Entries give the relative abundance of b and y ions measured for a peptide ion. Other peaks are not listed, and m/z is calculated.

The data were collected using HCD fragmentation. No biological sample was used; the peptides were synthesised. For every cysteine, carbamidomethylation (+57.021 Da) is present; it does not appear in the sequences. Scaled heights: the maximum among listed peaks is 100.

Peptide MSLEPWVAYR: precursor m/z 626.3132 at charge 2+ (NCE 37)
	175.119   12 <y1>
	219.080   17 <b2>
	332.164   6 <b3>
	338.182   4 <y2>
	396.214   7 <y6^2+>
	409.219   13 <y3>
	508.288   15 <y4>
	694.367   15 <y5>
	791.420   100 <y6>
	920.462   12 <y7>
	1033.547   8 <y8>
	1120.579   10 <y9>

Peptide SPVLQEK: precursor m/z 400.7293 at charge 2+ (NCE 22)
	147.113   6 <y1>
	185.092   20 <b2>
	276.155   4 <y2>
	284.160   10 <b3>
	308.687   7 <y5^2+>
	357.213   100 <y6^2+>
	397.245   3 <b4>
	404.214   8 <y3>
	517.298   36 <y4>
	525.303   1 <b5>
	616.366   52 <y5>
	654.346   2 <b6>
	713.419   8 <y6>

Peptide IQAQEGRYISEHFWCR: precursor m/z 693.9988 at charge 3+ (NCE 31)
	175.119   3 <y1>
	242.150   21 <b2>
	313.187   5 <b3>
	403.182   4 <y5^2+>
	511.219   1 <y7^2+>
	521.229   7 <y3>
	668.297   12 <y4>
	706.849   3 <b12^2+>
	755.854   9 <y11^2+>
	805.356   7 <y5>
	820.375   10 <y12^2+>
	884.405   17 <y13^2+>
	919.923   100 <y14^2+>
	946.474   4 <b8>
	983.952   27 <y15^2+>
	1021.431   5 <y7>
	1059.558   2 <b9>
	1146.590   4 <b10>
	1275.633   4 <b11>

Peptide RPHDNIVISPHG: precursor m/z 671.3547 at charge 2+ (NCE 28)
	213.098   39 <y2>
	254.161   15 <b2>
	310.151   100 <y3>
	367.191   10 <b6^2+>
	397.183   48 <y4>
	416.725   12 <b7^2+>
	473.267   7 <b8^2+>
	506.247   18 <b4>
	510.267   15 <y5>
	516.783   15 <b9^2+>
	565.309   19 <b10^2+>
	609.336   8 <y6>
	633.839   57 <b11^2+>
	733.374   12 <b6>
	832.442   29 <b7>
	836.462   8 <y8>
	945.526   58 <b8>
	1032.558   100 <b9>
	1088.548   7 <y10>

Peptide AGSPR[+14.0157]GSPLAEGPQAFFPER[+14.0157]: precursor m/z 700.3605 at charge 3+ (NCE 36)
	129.066   2 <b2>
	189.135   28 <y1>
	318.177   3 <y2>
	362.690   7 <b8^2+>
	415.230   56 <y3>
	419.233   7 <b9^2+>
	454.751   6 <b10^2+>
	483.267   3 <b5>
	503.261   20 <y8^2+>
	519.272   3 <b11^2+>
	547.783   5 <b12^2+>
	562.298   59 <y4>
	596.309   4 <b13^2+>
	627.321   13 <b7>
	660.339   3 <b14^2+>
	695.857   4 <b15^2+>
	709.367   100 <y5>
	724.374   3 <b8>
	780.404   100 <y6>
	837.458   38 <b9>
	891.452   28 <b18^2+>
	908.495   64 <b10>
	1005.515   32 <y8>
	1037.537   61 <b11>
	1062.537   23 <y9>
	1094.559   66 <b12>
	1191.579   8 <y10>
	1262.616   3 <y11>

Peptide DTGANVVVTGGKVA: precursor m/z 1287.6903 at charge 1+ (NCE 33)
	274.103   7 <b3>
	345.140   11 <b4>
	374.240   7 <y4>
	431.261   13 <y5>
	459.183   36 <b5>
	532.309   38 <y6>
	558.252   100 <b6>
	631.377   35 <y7>
	657.320   55 <b7>
	730.446   17 <y8>
	756.389   20 <b8>
	857.436   6 <b9>
	1071.616   5 <y12>
	1099.574   5 <b12>
	1198.643   23 <b13>

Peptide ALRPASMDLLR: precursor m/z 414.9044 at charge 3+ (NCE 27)
	175.119   12 <y1>
	185.128   4 <b2>
	201.147   3 <y3^2+>
	255.163   1 <b5^2+>
	288.203   24 <y2>
	298.679   5 <b6^2+>
	341.230   11 <b3>
	364.200   1 <b7^2+>
	401.287   40 <y3>
	451.742   1 <y8^2+>
	509.319   23 <b5>
	516.314   100 <y4>
	529.792   29 <y9^2+>
	586.334   17 <y10^2+>
	596.352   61 <b6>
	647.354   21 <y5>
	727.392   6 <b7>
	734.387   6 <y6>
	805.424   1 <y7>
	842.419   10 <b8>
	902.476   1 <y8>

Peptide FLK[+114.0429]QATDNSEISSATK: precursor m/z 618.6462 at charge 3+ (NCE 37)
	147.113   20 <y1>
	248.160   42 <y2>
	261.160   17 <b2>
	319.198   19 <y3>
	402.224   2 <b6^2+>
	406.230   36 <y4>
	493.262   100 <y5>
	503.298   27 <b3>
	606.346   81 <y6>
	631.356   5 <b4>
	702.393   6 <b5>
	735.388   32 <y7>
	803.441   4 <b6>
	822.420   30 <y8>
	918.468   8 <b7>
	936.463   13 <y9>
	1051.490   12 <y10>
	1152.538   6 <y11>
	1223.575   8 <y12>

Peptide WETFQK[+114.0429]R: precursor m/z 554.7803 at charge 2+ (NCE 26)
	175.119   7 <y1>
	316.129   30 <b2>
	397.219   7 <y5^2+>
	417.177   7 <b3>
	417.257   6 <y2>
	461.741   2 <y6^2+>
	545.315   11 <y3>
	692.384   22 <y4>
	793.432   100 <y5>
	922.474   29 <y6>